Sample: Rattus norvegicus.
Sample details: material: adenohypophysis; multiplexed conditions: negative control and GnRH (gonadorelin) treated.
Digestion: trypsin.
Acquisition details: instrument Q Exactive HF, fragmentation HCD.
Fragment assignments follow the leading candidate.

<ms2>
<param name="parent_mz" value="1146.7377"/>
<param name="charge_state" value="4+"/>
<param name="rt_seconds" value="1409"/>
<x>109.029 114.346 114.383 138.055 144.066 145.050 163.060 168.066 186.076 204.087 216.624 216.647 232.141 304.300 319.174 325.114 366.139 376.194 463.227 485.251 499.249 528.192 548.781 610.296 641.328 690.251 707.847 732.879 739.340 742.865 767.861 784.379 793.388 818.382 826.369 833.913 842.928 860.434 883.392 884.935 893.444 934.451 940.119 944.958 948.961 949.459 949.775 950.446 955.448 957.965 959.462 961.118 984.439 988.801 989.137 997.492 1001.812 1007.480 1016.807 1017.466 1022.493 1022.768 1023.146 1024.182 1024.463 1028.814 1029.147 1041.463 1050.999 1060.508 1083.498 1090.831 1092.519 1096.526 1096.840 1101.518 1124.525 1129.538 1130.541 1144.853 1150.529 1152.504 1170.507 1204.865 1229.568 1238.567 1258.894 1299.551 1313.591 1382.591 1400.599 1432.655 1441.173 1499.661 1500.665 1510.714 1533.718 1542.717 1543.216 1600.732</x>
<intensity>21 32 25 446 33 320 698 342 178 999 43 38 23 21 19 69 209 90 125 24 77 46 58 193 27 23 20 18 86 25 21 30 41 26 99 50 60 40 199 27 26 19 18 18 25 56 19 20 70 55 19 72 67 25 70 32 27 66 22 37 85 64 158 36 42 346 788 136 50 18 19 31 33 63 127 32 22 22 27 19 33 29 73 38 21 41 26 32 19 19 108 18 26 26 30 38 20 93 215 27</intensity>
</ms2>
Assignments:
- y2+ +GR, 232.141
- y3+ +S, 319.174
- y4+ +G, 376.194
- y5+ +S, 463.227
- y6+ +F, 610.296
- y7+ +E, 739.340
- y8+ +S, 826.369
- y9+ +G, 883.392
- y10+ +T, 984.439
- y11+ +G, 1041.463
- y12+ +E, 1170.507
- y13+ +E, 1299.551
- y14+ +T, 1400.599
- y15+ +V, 1499.661
- b5+, 860.434
- b6+ +H, 997.492
- b6++, 499.249
- b7++ +V, 548.781
- b9++ +NA, 641.328
- b15++, 949.459
- y12-H2O+, 1152.504
- y14-H2O+, 1382.591
- HexNAc fragment, 138.055
- HexNAc fragment, 144.066
- HexNAc-2H2O, 168.066
- HexNAc-H2O, 186.076
- HexNAc, 204.087
- HexHexNAc, 366.139
- Hex2HexNAc, 528.192
- Y0+++, 961.118
- Y1+++, 1028.814
- Y3+++, 1150.529
- Y0++, 1441.173
- Y1++, 1542.717
- Y1+++ isotope, 1029.147
- y15+ isotope, 1500.665
- Y1++ isotope, 1543.216
Best candidate: (tmt)-M(ox)HQAFHVN(HexNAc2Hex8)ATVTEEGTGSEFSGSGR [90%]
Calculated mass: 4582.9113 Da
Matched intensity: 63%
Bonds covered: 18 of 24